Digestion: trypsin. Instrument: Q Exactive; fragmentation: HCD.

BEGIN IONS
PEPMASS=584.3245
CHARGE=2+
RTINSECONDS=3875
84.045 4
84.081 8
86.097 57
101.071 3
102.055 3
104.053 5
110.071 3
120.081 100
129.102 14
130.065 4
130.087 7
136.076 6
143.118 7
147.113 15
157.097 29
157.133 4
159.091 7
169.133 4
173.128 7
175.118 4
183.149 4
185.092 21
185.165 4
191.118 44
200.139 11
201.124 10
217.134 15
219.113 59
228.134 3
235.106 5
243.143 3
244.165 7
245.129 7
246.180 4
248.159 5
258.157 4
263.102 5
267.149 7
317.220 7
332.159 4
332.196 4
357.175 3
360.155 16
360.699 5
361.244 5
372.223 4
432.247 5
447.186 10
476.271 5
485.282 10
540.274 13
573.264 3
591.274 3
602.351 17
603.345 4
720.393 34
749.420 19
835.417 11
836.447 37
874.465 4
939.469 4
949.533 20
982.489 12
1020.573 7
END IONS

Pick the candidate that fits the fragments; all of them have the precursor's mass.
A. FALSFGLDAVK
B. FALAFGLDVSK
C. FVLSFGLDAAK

FALSFGLDAVK, candidate A. Count of matched b and y ions: 11 for A, 6 for B and 2 for C.

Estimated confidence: firm, 99%
Ions assigned: 84.081 = imm. K-NH3, 86.097 = imm. L/I, 120.081 = imm. F, 129.102 = y1-H2O, 130.087 = y1-NH3, 147.113 = y1, 173.128 = LS-CO internal, 191.118 = a2, 201.124 = LS internal, 219.113 = b2, 235.106 = SF internal, 246.180 = y2, 317.220 = y3, 332.196 = b3, 357.175 = GLDA internal, 432.247 = y4, 602.351 = y6, 749.420 = y7, 836.447 = y8, 949.533 = y9, 1020.573 = y10